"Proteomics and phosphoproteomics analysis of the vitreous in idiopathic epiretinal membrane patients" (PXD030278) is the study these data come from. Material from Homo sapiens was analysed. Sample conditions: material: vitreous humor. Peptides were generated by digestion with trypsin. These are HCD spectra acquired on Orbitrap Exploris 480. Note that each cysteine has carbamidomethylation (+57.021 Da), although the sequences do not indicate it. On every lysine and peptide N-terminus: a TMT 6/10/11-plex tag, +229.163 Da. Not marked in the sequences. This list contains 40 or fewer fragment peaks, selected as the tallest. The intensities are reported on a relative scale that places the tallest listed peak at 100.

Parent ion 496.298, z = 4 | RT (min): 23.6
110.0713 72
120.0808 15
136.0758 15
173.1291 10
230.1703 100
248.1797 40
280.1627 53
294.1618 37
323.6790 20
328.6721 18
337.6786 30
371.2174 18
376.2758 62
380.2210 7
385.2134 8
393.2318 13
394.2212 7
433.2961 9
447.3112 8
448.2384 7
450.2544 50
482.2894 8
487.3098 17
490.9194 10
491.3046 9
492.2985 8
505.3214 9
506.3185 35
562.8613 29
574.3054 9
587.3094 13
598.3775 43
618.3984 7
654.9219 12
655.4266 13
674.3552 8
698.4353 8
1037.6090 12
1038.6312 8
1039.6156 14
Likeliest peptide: YGHSLALYKDK
Certainty: 0.99
Modified residues: only the fixed ones
Intensity explained: 67%
Bond coverage: 9 of 10
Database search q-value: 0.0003
From protein: Attractin (ATRN, O75882)
Precursor neutral mass: 1981.163 Da
Order taken from the database: Y8-K9
Assignments:
| m/z | ion |
|---|---|
| 376.28 | y1 |
| 491.30 | y2 |
| 506.32 | y4(2+) |
| 562.86 | y5(2+) |
| 598.38 | y6(2+) |
| 654.92 | y7(2+) |
| 698.44 | y8(2+) |
| 393.23 | b1 |
| 450.25 | b2 |
| 587.31 | b3 |
| 294.16 | b3(2+) |
| 674.36 | b4 |
| 337.68 | b4(2+) |
| 394.22 | b5(2+) |
| 328.67 | b4-H2O(2+) |
| 385.21 | b5-H2O(2+) |
| 110.07 | imm(H) |
| 136.08 | imm(Y) |
| 230.17 | intact tag |
| 655.43 | y7(2+)+i |